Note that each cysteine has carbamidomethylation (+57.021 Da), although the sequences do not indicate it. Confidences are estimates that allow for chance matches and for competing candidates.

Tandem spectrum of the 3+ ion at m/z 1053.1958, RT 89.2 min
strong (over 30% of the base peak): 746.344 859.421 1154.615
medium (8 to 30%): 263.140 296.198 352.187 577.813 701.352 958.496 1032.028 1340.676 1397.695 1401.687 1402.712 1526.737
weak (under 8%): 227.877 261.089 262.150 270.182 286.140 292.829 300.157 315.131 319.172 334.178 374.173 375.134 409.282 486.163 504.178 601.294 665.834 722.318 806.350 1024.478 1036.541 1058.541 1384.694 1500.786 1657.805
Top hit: VIGIDLGTTNSCVAVMEGGEPVVIPNSEGSR
Confidence in the match: 90%
Modified residues: only the fixed ones
Chemical formula: C132H221N37O48S2
Mass error: +7.1 ppm
Bonds covered: 12 of 30
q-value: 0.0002
From protein: Chaperone protein DnaK (dnaK, P95334)
Observed mass: 3156.566 Da
Annotation: 261.09 (internal ME), 262.15 (y(2)), 270.18 (b(3)), 286.14 (internal GID), 296.20 (internal PVV), 319.17 (y(3)), 375.13 (internal MEGG), 409.28 (internal PVVI), 577.81 (y(11)++), 746.34 (y(7)), 859.42 (y(8)), 958.50 (y(9)), 1154.62 (y(11)), 1340.68 (y(13)), 1384.69 (b(14)-NH3), 1397.70 (y(14)), 1401.69 (b(14)), 1500.79 (b(15)), 1526.74 (y(15)), 1657.81 (y(16))

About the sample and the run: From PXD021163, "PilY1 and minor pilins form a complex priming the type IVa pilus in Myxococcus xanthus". This sample is of Myxococcus xanthus DK 1622 origin. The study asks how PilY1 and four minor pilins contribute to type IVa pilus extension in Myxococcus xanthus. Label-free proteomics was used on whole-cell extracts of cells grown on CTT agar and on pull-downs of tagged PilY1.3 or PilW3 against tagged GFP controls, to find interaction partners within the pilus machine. The sample: strain: DK1622 derivative. For digestion, trypsin was used. The peptides were measured on Q Exactive.